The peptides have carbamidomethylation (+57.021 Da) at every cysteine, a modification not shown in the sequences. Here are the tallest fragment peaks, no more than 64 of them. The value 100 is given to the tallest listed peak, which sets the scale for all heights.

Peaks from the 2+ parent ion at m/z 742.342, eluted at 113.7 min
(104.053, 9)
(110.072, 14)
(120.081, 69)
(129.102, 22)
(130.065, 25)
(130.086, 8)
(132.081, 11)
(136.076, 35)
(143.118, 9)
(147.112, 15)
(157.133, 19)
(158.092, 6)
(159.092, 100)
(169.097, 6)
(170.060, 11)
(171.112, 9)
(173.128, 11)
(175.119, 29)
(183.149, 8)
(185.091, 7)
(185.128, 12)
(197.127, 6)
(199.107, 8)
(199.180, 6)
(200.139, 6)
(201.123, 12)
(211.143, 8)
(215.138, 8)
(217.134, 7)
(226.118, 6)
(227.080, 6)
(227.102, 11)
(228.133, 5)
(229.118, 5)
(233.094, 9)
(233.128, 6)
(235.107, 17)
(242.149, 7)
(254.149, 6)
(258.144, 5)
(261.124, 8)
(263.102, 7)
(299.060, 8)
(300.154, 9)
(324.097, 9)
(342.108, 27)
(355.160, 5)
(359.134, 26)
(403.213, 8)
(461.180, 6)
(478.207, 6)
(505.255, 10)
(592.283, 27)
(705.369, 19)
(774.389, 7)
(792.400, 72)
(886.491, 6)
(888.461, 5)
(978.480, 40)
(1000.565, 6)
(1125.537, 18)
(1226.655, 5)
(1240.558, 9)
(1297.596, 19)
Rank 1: WGDFWSLSGSWR
Assignment confidence: 0.99
Molecular formula: C71H90N18O18
Matched intensity: 52%
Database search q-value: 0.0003
Peak assignments: 175.12: y1, 505.26: y4, 592.28: y5, 705.37: y6, 792.40: y7, 978.48: y8, 1125.54: y9, 1297.60: y11, 359.13: b3, 158.09: y1-NH3, 774.39: y7-H2O, 173.13: int. SL-CO, 201.12: int. SL, 235.11: int. DF-CO, 258.14: int. LSG, 263.10: int. DF, 120.08: imm. F, 159.09: imm. W

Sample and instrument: The peptides result from digestion with trypsin. Instrument | Q Exactive HF.